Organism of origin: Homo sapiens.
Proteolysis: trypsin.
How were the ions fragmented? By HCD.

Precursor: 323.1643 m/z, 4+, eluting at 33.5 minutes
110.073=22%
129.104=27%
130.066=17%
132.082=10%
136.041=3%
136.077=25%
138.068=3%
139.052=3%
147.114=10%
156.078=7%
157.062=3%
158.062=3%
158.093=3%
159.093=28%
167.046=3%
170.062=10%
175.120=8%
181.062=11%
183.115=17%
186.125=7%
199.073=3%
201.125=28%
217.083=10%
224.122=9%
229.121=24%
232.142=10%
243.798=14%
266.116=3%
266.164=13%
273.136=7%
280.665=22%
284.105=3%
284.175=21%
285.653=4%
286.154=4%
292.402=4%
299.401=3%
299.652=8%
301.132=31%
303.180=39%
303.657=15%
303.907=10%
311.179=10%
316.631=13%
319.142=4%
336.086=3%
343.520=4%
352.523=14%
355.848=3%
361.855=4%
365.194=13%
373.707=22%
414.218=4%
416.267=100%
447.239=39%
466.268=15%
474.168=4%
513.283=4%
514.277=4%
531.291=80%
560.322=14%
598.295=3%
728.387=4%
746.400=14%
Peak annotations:
| m/z | ion |
|---|---|
| 147.114 | y1 +K |
| 284.175 | y2 +H |
| 447.239 | y3 +Y |
| 224.122 | y3^2 |
| 560.322 | y4 +L |
| 280.665 | y4^2 |
| 746.400 | y5 +W |
| 373.707 | y5^2 |
| 466.268 | y7^2 +GK |
| 311.179 | y7^3 |
| 129.104 | y1-18 |
| 266.164 | y2-18 |
| 365.194 | y5-17^2 |
| 217.083 | a2 |
| 414.218 | int LYH |
| 110.073 | imm H |
| 136.077 | imm Y |
| 159.093 | imm W |
Candidate peptides:
  DENGKWLYHK (99%)
PTMs: none
Matched intensity: 36%
Protein: Aldo-keto reductase family 1 member D1 (AKR1D1, P51857)
Species: Homo sapiens
Neutral mass: 1288.628 Da